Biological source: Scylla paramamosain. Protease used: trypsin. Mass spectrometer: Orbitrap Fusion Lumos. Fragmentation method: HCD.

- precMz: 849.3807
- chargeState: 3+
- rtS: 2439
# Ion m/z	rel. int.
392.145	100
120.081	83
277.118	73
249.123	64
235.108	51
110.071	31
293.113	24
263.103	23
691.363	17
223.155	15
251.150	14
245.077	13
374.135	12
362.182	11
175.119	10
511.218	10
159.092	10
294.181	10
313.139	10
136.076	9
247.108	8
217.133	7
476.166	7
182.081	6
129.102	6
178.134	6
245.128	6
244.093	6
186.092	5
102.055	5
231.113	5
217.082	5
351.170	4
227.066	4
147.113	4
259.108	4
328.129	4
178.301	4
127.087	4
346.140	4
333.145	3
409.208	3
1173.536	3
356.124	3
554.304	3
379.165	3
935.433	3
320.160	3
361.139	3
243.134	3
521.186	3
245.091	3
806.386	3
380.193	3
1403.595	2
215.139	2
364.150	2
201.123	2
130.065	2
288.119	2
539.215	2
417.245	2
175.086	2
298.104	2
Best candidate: HLEFPFWWDDTHEDHHIER (99%)
Monoisotopic mass: 2545.1200 Da
Mass error: +0.1 ppm
Cleavages seen: 10 of 18
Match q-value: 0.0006
Source protein: Tyrosinase copper-binding domain-containing protein (O3P69_015327, A0AAW0T3R8)
Neutral mass: 2545.120 Da
Cleavage: one end was not made by the enzyme
Peak annotations: 175.119: y1, 417.245: y3, 554.304: y4, 691.363: y5, 806.386: y6, 935.433: y7, 1173.536: y9, 1403.595: y11, 251.150: b2, 380.193: b3, 362.182: b3-H2O, 223.155: a2, 102.055: imm(E), 110.071: imm(H), 120.081: imm(F), 159.092: imm(W)